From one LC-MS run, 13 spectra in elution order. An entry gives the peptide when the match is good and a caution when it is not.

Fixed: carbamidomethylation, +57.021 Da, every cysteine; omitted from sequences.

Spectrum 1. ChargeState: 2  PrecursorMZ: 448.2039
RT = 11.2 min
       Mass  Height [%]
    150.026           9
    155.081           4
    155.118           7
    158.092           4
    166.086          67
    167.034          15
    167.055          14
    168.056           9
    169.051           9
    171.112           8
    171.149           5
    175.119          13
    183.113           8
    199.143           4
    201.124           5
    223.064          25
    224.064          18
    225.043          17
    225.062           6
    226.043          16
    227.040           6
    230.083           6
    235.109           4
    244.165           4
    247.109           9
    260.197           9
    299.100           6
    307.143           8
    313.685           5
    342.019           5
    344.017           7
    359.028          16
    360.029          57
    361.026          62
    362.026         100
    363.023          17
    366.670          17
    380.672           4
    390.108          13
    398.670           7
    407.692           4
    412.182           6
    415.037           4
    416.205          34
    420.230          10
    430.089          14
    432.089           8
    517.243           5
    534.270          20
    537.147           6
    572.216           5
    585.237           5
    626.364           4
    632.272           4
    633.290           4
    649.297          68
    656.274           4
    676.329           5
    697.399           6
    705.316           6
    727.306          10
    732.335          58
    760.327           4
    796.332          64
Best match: VM[Oxidation]DNCLK
Confidence: 0.99
Matched intensity: 33%; Order not shown by the fragments: L6-K7
Peak identities: 183.113: b2-CH4SO | 247.109: b2 | 260.197: y2 | 366.670: y6-CH4SO^2 | 398.670: y6^2 | 412.182: b4-CH4SO | 416.205: precursor-CH4SO^2 | 420.230: y3 | 517.243: y4-NH3 | 534.270: y4 | 572.216: b5-CH4SO | 632.272: y5-NH3 | 649.297: y5 | 732.335: y6-CH4SO | 796.332: y6

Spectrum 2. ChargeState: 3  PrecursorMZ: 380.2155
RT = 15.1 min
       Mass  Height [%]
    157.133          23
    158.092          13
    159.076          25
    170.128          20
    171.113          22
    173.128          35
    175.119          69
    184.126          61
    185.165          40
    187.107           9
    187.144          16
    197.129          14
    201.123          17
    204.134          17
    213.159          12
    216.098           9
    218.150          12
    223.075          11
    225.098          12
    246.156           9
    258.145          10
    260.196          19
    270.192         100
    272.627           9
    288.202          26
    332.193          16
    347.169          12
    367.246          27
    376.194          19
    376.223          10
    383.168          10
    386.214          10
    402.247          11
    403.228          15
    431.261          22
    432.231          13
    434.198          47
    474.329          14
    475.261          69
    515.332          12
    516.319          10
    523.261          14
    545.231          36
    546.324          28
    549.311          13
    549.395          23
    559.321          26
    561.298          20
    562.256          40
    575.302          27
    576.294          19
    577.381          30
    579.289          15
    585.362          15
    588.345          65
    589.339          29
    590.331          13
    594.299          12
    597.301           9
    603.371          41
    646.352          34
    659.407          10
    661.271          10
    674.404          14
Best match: RLPPIQSGDR
Confidence: 0.99
Matched intensity: 30%; Order not shown by the fragments: R1-L2, P4-I5, G8-D9
Peak identities: 158.092: y1-NH3 | 175.119: y1 | 184.126: b3^2 | 270.192: b2 | 272.627: y5-H2O^2 | 347.169: y3 | 367.246: b3 | 434.198: y4 | 545.231: y5-NH3 | 562.256: y5 | 577.381: b5

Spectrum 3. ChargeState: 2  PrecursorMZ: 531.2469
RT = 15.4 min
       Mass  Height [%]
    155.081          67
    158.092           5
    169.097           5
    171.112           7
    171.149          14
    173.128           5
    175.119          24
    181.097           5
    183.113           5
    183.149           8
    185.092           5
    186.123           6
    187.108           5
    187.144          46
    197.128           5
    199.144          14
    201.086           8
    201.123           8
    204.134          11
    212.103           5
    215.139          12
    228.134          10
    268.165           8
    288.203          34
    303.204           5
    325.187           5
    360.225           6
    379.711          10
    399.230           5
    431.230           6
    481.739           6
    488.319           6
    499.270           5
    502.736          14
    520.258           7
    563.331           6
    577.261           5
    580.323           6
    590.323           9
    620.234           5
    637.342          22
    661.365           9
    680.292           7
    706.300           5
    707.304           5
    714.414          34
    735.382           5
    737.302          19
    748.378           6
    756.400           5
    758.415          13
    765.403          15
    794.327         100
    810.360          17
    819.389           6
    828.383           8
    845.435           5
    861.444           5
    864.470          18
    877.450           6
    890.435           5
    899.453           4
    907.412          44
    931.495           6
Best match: GPLGGCCGGVK
Confidence: 0.98
Matched intensity: 37%; Order not shown by the fragments: G9-K11
Peak identities: 155.081: b2 | 228.134: int LGG | 268.165: b3 | 303.204: y3 | 325.187: b4 | 360.225: y4 | 502.736: y10^2 | 520.258: y5 | 680.292: y6 | 737.302: y7 | 794.327: y8 | 907.412: y9

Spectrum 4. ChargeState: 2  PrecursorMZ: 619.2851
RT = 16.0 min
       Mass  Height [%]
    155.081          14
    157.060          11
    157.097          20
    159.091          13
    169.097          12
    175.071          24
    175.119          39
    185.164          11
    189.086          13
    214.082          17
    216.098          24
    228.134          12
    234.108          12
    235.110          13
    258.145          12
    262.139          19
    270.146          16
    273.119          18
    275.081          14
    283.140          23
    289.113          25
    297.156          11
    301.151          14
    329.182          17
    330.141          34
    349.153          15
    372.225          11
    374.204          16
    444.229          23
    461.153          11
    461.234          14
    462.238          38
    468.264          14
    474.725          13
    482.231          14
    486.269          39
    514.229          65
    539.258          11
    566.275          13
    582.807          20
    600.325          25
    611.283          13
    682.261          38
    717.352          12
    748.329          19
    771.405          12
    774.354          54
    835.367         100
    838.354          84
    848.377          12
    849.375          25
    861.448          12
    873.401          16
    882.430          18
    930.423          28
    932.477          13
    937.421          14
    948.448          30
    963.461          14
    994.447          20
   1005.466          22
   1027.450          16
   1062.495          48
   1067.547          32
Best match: AATGVGVM[Oxidation]MNDR
Confidence: 0.45
Close rivals: AATGVGVMM[Oxidation]NDR 0.40; SSGGLSEDEIDK isolated at M+1 0.05
Peak identities, taking the likeliest candidate: 175.119: y1 | 273.119: y2-NH3 | 283.140: b4-H2O | 301.151: b4 | 682.261: y5 | 774.354: y7-CH4SO | 838.354: y7 | 930.423: b10-H2O | 937.421: y8 | 994.447: y9

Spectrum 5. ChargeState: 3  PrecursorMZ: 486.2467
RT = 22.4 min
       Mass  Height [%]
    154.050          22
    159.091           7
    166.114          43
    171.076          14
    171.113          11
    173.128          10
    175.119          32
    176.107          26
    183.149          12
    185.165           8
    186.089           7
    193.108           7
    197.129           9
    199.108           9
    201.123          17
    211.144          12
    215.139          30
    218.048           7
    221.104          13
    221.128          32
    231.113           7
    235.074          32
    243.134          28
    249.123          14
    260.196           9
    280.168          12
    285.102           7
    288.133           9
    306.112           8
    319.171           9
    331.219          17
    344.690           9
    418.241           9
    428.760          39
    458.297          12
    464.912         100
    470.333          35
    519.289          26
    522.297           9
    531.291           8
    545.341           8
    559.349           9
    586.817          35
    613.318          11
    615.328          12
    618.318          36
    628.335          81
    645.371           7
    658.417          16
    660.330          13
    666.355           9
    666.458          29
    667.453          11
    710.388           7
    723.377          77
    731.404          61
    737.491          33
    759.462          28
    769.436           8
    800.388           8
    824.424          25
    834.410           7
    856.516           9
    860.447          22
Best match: HM[Oxidation]EIIEEIDRR
Confidence: 0.90
Matched intensity: 29%; Order not shown by the fragments: I4-E6, I8-D9
Peak identities: 166.114: y2^2 | 175.119: y1 | 221.104: b2-CH4SO | 280.168: y4^2 | 285.102: b2 | 331.219: y2 | 344.690: y5^2 | 464.912: precursor-CH4SO^3 | 522.297: y8^2 | 586.817: y9^2 | 628.335: y10-CH4SO^2 | 660.330: y10^2 | 800.388: y6-NH3

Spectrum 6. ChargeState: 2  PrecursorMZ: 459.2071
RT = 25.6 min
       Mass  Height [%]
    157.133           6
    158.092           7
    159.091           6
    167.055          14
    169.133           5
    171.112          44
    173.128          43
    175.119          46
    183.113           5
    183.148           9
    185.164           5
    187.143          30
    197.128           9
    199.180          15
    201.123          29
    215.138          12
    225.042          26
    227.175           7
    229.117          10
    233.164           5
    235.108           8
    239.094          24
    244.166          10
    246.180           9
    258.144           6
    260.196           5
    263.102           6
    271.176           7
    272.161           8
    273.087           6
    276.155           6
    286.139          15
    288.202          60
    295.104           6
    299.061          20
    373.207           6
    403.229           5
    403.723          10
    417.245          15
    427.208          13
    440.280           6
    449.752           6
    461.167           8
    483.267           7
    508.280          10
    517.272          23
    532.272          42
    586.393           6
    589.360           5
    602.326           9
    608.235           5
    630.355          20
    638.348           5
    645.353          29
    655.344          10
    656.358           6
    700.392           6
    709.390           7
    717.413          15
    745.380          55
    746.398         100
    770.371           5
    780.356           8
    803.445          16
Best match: M[Oxidation]DFDFVK
Confidence: 0.90
Matched intensity: 6%; Order not shown by the fragments: D4-F5, V6-K7
Peak identities: 246.180: y2 | 427.208: precursor-CH4SO^2 | 461.167: b4-CH4SO | 508.280: y4 | 608.235: b5-CH4SO | 655.344: y5 | 770.371: y6

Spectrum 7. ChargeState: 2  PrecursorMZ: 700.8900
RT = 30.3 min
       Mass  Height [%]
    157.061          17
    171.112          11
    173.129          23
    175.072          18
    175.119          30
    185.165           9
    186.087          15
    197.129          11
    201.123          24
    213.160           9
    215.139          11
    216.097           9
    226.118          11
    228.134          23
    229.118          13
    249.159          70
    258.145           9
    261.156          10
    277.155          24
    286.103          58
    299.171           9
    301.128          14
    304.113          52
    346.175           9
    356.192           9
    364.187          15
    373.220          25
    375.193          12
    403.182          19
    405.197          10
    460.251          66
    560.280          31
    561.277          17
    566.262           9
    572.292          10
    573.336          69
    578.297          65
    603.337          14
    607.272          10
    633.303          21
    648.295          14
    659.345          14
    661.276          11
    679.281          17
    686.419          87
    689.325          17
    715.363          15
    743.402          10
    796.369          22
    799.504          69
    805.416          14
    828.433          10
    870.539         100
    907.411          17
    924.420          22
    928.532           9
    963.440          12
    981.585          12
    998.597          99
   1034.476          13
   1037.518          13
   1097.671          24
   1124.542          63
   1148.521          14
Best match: SSEVQALILSPTR
Confidence: 0.99
Matched intensity: 53%; Order not shown by the fragments: P11-T12
Peak identities: 157.061: b2-H2O | 173.129: int LS-CO | 175.072: b2 | 175.119: y1 | 201.123: int LS | 228.134: int VQ | 229.118: int EV | 286.103: b3-H2O | 299.171: int VQA | 304.113: b3 | 356.192: y3-NH3 | 373.220: y3 | 403.182: b4 | 460.251: y4 | 573.336: y5 | 686.419: y6 | 715.363: b7 | 799.504: y7 | 870.539: y8 | 998.597: y9 | 1097.671: y10
Likely interfering peptide: HYYNTLGGGANFVQPGYNK, 3+, precursor 700.67. Ions: 261.156: y2 | 301.128: b2 | 578.297: y5 | 679.281: b5 | 805.416: y7 | 1034.476: b10

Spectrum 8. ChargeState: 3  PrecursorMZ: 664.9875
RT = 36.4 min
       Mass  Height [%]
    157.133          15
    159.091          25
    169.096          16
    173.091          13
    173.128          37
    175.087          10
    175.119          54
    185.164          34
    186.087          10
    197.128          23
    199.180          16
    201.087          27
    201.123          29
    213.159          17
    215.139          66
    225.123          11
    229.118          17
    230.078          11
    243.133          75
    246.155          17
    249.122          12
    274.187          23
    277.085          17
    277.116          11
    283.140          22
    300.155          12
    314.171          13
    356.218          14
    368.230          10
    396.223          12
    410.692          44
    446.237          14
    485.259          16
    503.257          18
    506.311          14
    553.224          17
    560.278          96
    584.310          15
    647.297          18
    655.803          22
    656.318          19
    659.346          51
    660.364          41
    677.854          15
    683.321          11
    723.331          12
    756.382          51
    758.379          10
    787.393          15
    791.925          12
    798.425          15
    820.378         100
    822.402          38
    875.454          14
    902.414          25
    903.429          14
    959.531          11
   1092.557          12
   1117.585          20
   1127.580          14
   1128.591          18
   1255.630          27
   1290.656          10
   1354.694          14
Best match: LEIELAEVEM[Oxidation]PGLM[Oxidation]ACR
Confidence: 0.99
Matched intensity: 34%; Order not shown by the fragments: L1-E2, L5-E7, V8-M10, G12-L13, M14-C16
Peak identities: 175.119: y1 | 215.139: a2 | 225.123: b2-H2O | 243.133: b2 | 277.116: y4^2 | 300.155: int AEV | 314.171: int ELA | 356.218: b3 | 410.692: y7^2 | 485.259: b4 | 553.224: y4 | 723.331: y6 | 756.382: y7-CH4SO | 798.425: b7 | 820.378: y7

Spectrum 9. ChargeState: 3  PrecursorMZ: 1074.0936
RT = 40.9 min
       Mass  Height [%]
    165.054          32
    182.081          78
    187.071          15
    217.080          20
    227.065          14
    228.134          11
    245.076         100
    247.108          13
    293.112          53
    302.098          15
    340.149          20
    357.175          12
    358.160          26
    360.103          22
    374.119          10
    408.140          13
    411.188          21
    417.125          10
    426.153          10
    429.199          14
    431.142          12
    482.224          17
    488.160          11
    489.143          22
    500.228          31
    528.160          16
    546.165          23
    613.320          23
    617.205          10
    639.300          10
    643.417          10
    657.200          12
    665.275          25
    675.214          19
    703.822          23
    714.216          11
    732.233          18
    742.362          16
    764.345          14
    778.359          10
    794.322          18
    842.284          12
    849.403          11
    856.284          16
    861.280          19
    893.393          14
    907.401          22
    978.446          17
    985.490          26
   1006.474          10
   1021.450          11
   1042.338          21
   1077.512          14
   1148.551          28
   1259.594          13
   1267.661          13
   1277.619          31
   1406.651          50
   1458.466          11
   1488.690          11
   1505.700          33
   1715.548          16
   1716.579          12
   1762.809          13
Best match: EDLAALEKDYEEVGAEGDDEGEGEDEDEY
Confidence: 0.99
Matched intensity: 67%; Order not shown by the fragments: E1-D2, K8-D9, G14-E16, G17-E20, G21-E22, G23-E26, D27-E28
Peak identities: 182.081: y1 | 187.071: int EG | 217.080: a2 | 227.065: b2-H2O | 228.134: int VGA | 245.076: b2 | 293.112: y2-H2O | 302.098: int EGD | 340.149: b3-H2O | 357.175: int EVGA | 358.160: b3 | 360.103: int DDE | 374.119: int EDE | 408.140: y3-H2O | 411.188: b4-H2O | 417.125: int EGDD | 426.153: y3 | 429.199: b4 | 431.142: int DEGE | 482.224: b5-H2O | 489.143: int EDED | 500.228: b5 | 613.320: b6 | 639.300: b11^2 | 703.822: b12^2 | 742.362: b7 | 856.284: y7 | 985.490: b9 | 1042.338: y9 | 1148.551: b10 | 1259.594: b11-H2O | 1406.651: b12 | 1458.466: y13 | 1488.690: b13-NH3 | 1505.700: b13 | 1715.548: y16 | 1762.809: b16

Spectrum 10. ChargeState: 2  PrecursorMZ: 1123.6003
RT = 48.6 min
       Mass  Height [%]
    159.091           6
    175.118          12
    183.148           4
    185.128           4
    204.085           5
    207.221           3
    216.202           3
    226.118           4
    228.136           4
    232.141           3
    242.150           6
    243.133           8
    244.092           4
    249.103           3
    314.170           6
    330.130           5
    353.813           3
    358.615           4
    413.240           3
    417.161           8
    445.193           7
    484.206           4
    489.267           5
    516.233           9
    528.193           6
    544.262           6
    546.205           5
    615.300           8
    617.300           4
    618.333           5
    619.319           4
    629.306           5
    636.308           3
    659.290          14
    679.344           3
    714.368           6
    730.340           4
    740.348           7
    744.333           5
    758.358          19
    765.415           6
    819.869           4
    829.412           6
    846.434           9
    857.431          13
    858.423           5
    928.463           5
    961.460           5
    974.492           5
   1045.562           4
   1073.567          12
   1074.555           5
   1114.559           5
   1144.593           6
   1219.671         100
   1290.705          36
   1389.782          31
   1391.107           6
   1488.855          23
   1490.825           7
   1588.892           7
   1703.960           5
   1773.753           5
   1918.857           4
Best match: LESDVDVVVAPPFLYIDQVK
Confidence: 0.99
Matched intensity: 57%; Order not shown by the fragments: L1-E2, S3-D4, P11-L14, Y15-I16, D17-K20
Peak identities: 228.136: int QV | 243.133: b2 | 244.092: int DQ | 314.170: int VDV | 330.130: int DVD | 413.240: int VDVV | 417.161: int SDVD | 445.193: b4 | 489.267: y4 | 544.262: b5 | 618.333: int PPFLY | 659.290: b6 | 740.348: b7-H2O | 758.358: b7 | 765.415: y6 | 857.431: b8 | 1219.671: y10 | 1290.705: y11 | 1389.782: y12 | 1488.855: y13

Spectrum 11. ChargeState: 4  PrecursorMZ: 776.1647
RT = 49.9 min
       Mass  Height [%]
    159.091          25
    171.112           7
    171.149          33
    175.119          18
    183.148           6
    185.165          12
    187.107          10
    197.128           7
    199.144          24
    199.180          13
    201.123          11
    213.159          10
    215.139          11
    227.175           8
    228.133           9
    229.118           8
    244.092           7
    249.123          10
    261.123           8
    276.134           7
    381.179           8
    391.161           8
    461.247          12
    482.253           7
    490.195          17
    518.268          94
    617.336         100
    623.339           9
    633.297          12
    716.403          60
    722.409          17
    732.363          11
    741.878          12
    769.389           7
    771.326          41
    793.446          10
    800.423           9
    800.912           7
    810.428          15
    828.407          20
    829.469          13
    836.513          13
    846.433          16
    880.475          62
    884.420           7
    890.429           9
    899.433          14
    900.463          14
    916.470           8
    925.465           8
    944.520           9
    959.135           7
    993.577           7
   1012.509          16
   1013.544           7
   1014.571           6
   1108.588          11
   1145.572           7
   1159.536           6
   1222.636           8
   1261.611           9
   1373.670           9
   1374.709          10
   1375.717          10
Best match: VVM[Oxidation]ASDLLALTMLKPPGEFGADIVVGSAQR
Confidence: 0.85
Matched intensity: 40%; Order not shown by the fragments: M3-L7, L8-A9, L10-A21, D22-I23, S27-Q29
Peak identities: 171.149: a2 | 175.119: y1 | 199.144: b2 | 244.092: int GAD | 276.134: int FGA | 381.179: int PPGE | 391.161: int GEFG | 461.247: y4 | 518.268: y5 | 617.336: y6 | 716.403: y7 | 732.363: b7 | 916.470: b9 | 944.520: y9
Likely interfering peptide: AATTDTLTAPYNDISAVESLFK, 3+, precursor 776.73. Ions: 623.339: y5 | 722.409: y6 | 793.446: y7 | 880.475: y8 | 1108.588: y10 | 1222.636: y11

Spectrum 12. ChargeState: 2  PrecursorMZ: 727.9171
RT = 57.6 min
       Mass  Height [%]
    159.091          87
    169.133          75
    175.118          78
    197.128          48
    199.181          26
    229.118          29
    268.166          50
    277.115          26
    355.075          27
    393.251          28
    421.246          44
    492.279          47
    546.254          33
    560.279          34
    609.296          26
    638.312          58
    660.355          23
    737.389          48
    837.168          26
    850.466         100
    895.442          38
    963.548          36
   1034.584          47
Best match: [Gln->pyro-Glu]-QIPVALLVSQFEK
Confidence: 0.90
Matched intensity: 47%; Order not shown by the fragments: Q1-V4, L7-V8, S9-K13
Peak identities: 197.128: a2 | 268.166: int PVA | 277.115: int FE | 393.251: a4 | 421.246: b4 | 492.279: b5 | 638.312: y5 | 850.466: y7 | 963.548: y8 | 1034.584: y9

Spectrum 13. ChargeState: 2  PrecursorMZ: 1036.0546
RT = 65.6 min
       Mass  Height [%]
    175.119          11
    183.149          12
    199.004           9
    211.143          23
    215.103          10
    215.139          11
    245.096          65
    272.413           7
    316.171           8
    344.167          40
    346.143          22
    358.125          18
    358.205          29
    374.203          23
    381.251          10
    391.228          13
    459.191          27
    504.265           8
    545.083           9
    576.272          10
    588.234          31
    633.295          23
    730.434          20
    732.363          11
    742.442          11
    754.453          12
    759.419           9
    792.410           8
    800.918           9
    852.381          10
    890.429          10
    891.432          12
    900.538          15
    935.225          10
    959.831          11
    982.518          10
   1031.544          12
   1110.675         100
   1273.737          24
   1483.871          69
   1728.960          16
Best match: [Acetyl]-AMVDEPLYPIAVLIDELK
Confidence: 0.99
Matched intensity: 62%; Order not shown by the fragments: A1-M2, P6-L7, P9-I10, A11-V12, D15-K18
Peak identities: 183.149: int PL-CO | 211.143: int PL | 215.103: int VD | 245.096: b2 | 316.171: a3 | 344.167: b3 | 346.143: int MVD | 381.251: int PIAV | 459.191: b4 | 504.265: y4 | 588.234: b5 | 730.434: y6 | 742.442: y13^2 | 900.538: y8 | 1110.675: y10 | 1273.737: y11 | 1483.871: y13

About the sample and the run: Species of origin: Nicotiana benthamiana. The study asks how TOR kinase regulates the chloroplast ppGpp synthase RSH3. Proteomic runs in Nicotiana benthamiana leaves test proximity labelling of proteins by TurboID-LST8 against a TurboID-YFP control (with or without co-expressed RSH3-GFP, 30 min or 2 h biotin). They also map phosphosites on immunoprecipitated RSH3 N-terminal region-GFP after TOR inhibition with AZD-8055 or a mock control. Conditions of this sample: material: leaf; treatment: biotin labelling; time: 2 h; extract: streptavidin enrichment of biotinylated proteins. Digestion was done with trypsin. Mass spectrometer: Q Exactive. Fragmentation method: HCD.